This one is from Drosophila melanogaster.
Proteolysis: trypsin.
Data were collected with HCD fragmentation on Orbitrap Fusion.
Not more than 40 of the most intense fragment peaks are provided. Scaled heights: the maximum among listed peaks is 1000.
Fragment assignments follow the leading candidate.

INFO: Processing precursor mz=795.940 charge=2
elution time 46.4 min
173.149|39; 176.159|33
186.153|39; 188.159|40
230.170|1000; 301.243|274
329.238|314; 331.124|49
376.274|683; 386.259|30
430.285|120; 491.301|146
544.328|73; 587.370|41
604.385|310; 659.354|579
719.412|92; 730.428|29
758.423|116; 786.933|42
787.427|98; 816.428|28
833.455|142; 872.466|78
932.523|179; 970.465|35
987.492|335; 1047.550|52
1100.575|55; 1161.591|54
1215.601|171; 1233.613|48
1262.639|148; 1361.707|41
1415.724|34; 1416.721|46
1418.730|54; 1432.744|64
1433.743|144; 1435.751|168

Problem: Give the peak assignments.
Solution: y1 376.274, y2 491.301, y3 604.385, y4 719.412, y5 833.455, y6 932.523, y7 1047.550, y8 1161.591, y9 1262.639, b1 329.238, b2 430.285, b3 544.328, b4 659.354, b5 758.423, b6 872.466, b7 987.492, b8 1100.575, b9 1215.601, y5-NH3 816.428, b7-NH3 970.465, a1 301.243, a5 730.428, precursor-H2O++ 786.933, precursor-NH3++ 787.427, int TND 331.124, intact tag 230.170

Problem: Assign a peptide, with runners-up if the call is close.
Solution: [TMT6plex]-VTNDVNDLDK[TMT6plex]
Conf.: 99%